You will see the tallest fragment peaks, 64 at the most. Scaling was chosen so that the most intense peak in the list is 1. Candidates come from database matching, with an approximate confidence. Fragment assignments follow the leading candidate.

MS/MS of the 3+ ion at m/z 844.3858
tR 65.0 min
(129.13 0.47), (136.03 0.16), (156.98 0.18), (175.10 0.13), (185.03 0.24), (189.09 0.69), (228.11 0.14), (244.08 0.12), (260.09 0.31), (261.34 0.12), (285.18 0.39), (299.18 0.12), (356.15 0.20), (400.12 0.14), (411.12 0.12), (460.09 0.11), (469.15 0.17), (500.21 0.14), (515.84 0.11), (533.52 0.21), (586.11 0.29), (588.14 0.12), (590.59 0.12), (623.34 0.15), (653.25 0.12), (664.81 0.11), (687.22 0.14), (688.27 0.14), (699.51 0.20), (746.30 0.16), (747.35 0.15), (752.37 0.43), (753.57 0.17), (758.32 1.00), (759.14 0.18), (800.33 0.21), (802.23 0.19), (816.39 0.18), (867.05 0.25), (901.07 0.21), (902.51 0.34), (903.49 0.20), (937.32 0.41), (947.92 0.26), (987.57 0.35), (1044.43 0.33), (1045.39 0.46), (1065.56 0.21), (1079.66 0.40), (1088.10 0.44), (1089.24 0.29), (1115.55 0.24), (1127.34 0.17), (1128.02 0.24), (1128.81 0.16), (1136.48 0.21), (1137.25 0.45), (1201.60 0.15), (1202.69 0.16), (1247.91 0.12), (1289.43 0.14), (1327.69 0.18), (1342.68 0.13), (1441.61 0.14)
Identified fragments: 285.18 y2 | 400.12 y3 | 586.11 y5 | 699.51 y6 | 800.33 y7 | 937.32 y8 | 469.15 y8++ | 1065.56 y9 | 533.52 y9++ | 1327.69 y11 | 802.23 y13++ | 867.05 y14++ | 902.51 y15++ | 987.57 y17++ | 1044.43 y18++ | 1088.10 y19++ | 1136.48 y20++ | 758.32 y20+++ | 189.09 b2 | 260.09 b3 | 136.03 imm Y
Candidate: MGAPSNGLAEYLFDKHTLGEDHE
Conf.: 0.99
Competing matches: nothing close
Modifications: none; Precursor mass error: -3.1 ppm; Intensity explained: 45%; Backbone bonds with an ion: 16 of 22; Neutral mass: 2530.136 Da; Residues whose order the peaks leave open: M1-G2, G7-L8, Y11-L12, F13-D14, G19-E20, H22-E23

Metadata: The biological source of the sample is Xenopus laevis. Digestion enzyme: trypsin. Fragmentation by HCD; spectra measured on Orbitrap Fusion. Low-resolution MS/MS; allow 0.5 m/z on fragment masses.